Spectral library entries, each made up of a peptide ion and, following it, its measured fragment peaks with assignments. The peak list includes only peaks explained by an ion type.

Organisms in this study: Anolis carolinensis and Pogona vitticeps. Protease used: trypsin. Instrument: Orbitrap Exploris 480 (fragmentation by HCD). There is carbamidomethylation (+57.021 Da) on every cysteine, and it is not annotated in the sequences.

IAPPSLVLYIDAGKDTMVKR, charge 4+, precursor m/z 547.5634
136.076	999 imm(Y)
157.135	356 a2
175.120	291 y1
185.130	241 b2
186.124	139 GK internal
395.231	261 PPSL internal
467.764	174 y8^2
494.301	482 PPSLV internal
503.281	545 y9^2
560.796	808 y10^2
561.296	825 y10^2 13C
607.384	559 PPSLVL internal
617.335	488 y11^2
634.374	207 y5
668.374	232 y18^3
698.870	355 y12^2
699.371	454 y12^2 13C
749.401	469 y6
755.417	260 y13^2
934.517	153 y8
1120.591	170 y10
Est. probability: 99%

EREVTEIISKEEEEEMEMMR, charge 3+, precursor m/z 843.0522
175.120	194 y1
216.136	469 SK internal
437.203	112 y3
514.267	110 b4
566.244	126 y4
648.849	171 b11-18^2
657.856	384 b11^2
697.282	193 y5
722.371	181 b12^2
735.803	229 y11^2
744.346	760 b6
779.322	318 y12^2
826.322	215 y6
835.851	138 y13^2
837.049	521 precursor-18^3
839.430	143 b7-18
857.435	999 b7
942.529	163 a8
955.373	376 y7
970.518	803 b8
1057.558	512 b9
1084.406	490 y8
1185.628	169 b10
1213.464	623 y9
1325.474	125 y10-17
1342.501	734 y10
1470.601	199 y11
Est. probability: 99%

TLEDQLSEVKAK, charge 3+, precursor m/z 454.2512
129.103	338 y1-18
130.087	41 y1-17
147.113	83 y1
187.145	999 a2
197.129	52 b2-18
199.073	44 SE-18 internal
200.140	34 y2-18
215.140	201 b2
217.082	61 SE internal
218.151	102 y2
228.171	46 VK internal
243.135	47 LE internal
244.094	88 DQ internal
316.154	32 SEV internal
331.199	29 y6^2
346.246	111 y3
355.126	180 EDQ-18 internal
373.136	94 EDQ internal
442.766	55 y8-18^2
443.260	83 y8-17^2
445.315	128 y4
509.283	36 y9^2
564.800	84 y10-18^2
573.805	65 y10^2
574.353	92 y5
587.274	46 b5
661.390	404 y6
774.476	189 y7
1017.575	31 y9
Est. probability: 99%

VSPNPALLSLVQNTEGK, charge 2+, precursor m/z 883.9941
129.103	421 y1-18
169.097	123 b2-18
184.109	114 PN-28 internal
212.104	991 PN internal
282.183	252 PAL internal
380.195	242 b4-18
398.200	140 b4
493.276	170 PNPAL internal
548.266	168 y5
606.362	113 PNPALL internal
659.296	129 y6-17
676.336	179 y6
685.389	311 y13^2
775.402	338 y7
790.928	148 y15^2
888.484	269 y8
975.513	869 y9
1088.604	862 y10
1201.683	426 y11
1272.716	133 y12
1369.776	999 y13
Est. probability: 99%

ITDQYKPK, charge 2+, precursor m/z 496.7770
129.103	403 y1-18
147.114	86 y1
187.145	600 a2
197.128	49 b2-18
215.140	300 b2
217.083	84 TD internal
226.156	105 y2-18
244.094	390 DQ internal
244.167	389 y2
292.130	56 QY internal
292.167	316 YK internal
323.681	80 y5-17^2
345.142	273 TDQ internal
372.263	157 y3
389.709	62 y6^2
407.158	135 DQY internal
431.726	48 y7-17^2
440.235	277 y7^2
508.209	219 TDQY internal
646.358	117 y5-17
663.387	303 y5
761.387	42 y6-17
778.412	842 y6
861.450	59 y7-18
862.426	44 y7-17
879.459	999 y7
Est. probability: 99%